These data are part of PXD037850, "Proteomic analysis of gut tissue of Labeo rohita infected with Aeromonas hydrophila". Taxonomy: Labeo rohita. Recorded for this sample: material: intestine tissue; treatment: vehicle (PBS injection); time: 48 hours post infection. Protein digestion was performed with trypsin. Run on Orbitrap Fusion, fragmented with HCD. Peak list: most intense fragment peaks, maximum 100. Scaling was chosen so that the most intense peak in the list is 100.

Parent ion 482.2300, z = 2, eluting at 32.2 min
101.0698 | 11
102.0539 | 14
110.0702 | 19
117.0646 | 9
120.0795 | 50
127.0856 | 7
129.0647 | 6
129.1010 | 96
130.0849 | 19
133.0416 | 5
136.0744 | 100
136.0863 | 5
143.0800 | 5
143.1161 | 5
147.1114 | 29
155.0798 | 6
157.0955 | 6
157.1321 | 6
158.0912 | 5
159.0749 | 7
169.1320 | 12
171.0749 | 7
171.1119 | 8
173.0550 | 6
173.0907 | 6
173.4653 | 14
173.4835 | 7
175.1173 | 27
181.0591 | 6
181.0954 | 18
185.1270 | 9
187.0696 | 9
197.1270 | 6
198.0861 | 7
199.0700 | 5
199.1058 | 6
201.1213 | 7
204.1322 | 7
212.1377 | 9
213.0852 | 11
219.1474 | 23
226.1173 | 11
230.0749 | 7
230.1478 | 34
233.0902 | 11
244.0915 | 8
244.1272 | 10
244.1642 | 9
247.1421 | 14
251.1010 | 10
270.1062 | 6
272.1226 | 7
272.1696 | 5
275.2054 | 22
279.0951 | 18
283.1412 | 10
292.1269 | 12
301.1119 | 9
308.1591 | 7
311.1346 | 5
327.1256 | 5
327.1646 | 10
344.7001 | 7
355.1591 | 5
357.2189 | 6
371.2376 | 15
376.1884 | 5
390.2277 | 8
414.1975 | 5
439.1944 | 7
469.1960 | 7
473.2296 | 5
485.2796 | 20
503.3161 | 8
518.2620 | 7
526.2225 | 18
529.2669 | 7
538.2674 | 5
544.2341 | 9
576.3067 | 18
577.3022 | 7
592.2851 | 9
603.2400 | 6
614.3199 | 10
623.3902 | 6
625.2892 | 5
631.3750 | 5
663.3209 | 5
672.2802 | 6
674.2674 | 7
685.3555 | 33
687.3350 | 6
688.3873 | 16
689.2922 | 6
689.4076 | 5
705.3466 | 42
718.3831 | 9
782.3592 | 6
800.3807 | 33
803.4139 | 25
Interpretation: YDAENPVR - almost certain, 99%
PTMs: none
Molecular formula: C41H62N12O15
Calculated mass: 962.4458 Da
Precursor neutral mass: 962.445 Da
Peak identities: y1 +R 175.12, y3 +PV 371.24, y4 +N 485.28, y5 +E 614.32, y6 +A 685.36, y7 +D 800.38, b2 +YD 279.10, y1-NH3 158.09, a2 251.10, Imm-E 102.05, Imm-Y 136.07